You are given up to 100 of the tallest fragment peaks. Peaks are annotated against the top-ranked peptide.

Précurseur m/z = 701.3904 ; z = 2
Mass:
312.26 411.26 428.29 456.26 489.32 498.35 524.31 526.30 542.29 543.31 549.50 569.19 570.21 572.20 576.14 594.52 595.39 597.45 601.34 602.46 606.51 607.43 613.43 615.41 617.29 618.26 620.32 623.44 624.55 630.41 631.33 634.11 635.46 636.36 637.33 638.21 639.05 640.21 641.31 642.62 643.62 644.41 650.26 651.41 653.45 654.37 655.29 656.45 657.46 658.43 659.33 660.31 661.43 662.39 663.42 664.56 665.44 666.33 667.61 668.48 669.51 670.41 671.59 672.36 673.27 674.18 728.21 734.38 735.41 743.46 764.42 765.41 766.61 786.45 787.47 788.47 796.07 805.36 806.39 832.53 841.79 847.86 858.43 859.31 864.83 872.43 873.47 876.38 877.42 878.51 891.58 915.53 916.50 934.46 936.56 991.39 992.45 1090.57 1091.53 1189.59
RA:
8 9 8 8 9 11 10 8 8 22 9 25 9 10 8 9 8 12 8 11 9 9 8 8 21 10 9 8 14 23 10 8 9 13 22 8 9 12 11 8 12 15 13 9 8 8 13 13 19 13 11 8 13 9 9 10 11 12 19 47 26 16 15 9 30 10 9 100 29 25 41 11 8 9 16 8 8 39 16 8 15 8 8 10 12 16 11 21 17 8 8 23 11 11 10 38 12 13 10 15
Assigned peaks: 524.31 is y4; 637.33 is y5 +L; 734.38 is y6 +P; 805.36 is y7 +A; 876.38 is y8 +A; 991.39 is y9 +D; 1090.57 is y10 +V; 1189.59 is y11 +V; 312.26 is b3 +VIV; 411.26 is b4 +V; 526.30 is b5 +D; 668.48 is b7 +AA; 878.51 is b9 +PL; 620.32 is y5-NH3; 858.43 is y8-H2O; 498.35 is a5; 638.21 is y5 13C; 669.51 is b7 13C; 735.41 is y6 13C; 806.39 is y7 13C; 992.45 is y9 13C; 1091.53 is y10 13C
Best hit: VIVVDAAPLYEGR
Confidence in the match: 0.99
Chemical formula: C64H104N16O19
Intensity explained: 33%
Cleavages seen: 8 of 12
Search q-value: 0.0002
Source protein: Translation initiation factor eIF2B subunit delta (TCDM_08044, V5BHQ4)
Residues: 214-226

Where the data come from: The sample was taken from Trypanosoma cruzi Dm28c. Conditions of this sample: strain: Dm28c; genotype: wild type. The digest was prepared with trypsin. The data come from LTQ Orbitrap XL ETD. Fragment tolerance: 0.5 m/z.